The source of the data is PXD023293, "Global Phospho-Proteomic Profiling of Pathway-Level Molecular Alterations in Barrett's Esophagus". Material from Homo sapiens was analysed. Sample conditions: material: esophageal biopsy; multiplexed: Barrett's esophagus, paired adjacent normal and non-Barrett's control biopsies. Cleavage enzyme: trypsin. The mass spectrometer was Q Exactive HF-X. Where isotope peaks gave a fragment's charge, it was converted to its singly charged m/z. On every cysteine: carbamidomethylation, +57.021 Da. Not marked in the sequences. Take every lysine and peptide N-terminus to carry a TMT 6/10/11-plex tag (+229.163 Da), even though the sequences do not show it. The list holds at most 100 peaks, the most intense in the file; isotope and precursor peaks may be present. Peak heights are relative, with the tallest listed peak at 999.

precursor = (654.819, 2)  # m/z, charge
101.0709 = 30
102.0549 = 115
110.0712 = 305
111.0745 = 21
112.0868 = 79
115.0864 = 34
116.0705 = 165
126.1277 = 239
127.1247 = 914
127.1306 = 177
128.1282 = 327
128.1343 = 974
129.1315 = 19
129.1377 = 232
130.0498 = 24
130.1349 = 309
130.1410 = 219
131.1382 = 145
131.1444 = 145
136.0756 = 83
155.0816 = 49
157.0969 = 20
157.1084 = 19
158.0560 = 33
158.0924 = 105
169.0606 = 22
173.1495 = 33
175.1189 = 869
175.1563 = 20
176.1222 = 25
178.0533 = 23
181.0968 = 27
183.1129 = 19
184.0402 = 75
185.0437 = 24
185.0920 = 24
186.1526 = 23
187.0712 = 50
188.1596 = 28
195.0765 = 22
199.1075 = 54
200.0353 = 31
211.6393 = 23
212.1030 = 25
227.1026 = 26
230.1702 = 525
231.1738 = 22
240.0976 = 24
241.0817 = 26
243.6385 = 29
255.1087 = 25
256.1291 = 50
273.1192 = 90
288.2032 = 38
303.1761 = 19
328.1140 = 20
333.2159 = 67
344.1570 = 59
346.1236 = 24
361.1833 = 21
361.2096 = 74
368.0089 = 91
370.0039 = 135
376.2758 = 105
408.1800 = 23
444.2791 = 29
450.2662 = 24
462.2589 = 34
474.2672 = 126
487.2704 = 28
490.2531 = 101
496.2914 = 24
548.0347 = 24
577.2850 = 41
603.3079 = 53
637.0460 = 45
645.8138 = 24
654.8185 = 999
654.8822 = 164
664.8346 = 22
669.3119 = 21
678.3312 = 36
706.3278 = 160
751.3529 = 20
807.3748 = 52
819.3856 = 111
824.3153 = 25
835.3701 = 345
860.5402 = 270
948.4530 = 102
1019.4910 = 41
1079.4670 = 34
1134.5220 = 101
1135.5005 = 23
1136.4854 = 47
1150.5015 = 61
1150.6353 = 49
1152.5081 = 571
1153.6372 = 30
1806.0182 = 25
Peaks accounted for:
  102.0549 imm E
  112.0868 imm R-NH3
  126.1277 reporter
  127.1247 reporter
  127.1306 reporter
  128.1282 reporter
  128.1343 reporter
  129.1315 reporter
  129.1377 reporter
  130.1349 reporter
  130.1410 reporter
  131.1382 reporter
  131.1444 reporter
  157.1084 y1-H2O
  158.0924 y1-NH3
  175.1189 y1
  176.1222 y1 13C
  230.1702 tag ion
  231.1738 tag ion 13C
  273.1192 y2-NH3
  328.1140 int. ESE-H2O
  333.2159 a1
  344.1570 y3-NH3
  346.1236 int. ESE
  361.1833 y3
  361.2096 b1
  462.2589 a2
  474.2672 y4
  490.2531 b2
  577.2850 b3
  603.3079 y5
  645.8138 p-H2O^2+
  654.8185 p^2+
  678.3312 a4
  706.3278 b4
  807.3748 a5
  819.3856 y7
  835.3701 b5
  948.4530 b6
  1019.4910 b7
  1134.5220 b8
Suggested sequence: MESEELADR [confident]
Modifications: only the fixed ones
Theoretical neutral mass: 1307.6230 Da
Explained intensity: 70%
Bonds covered: 8 of 8
Source protein: Ectonucleoside triphosphate diphosphohydrolase 1 (ENTPD1, P49961)
Precursor neutral mass: 1307.623 Da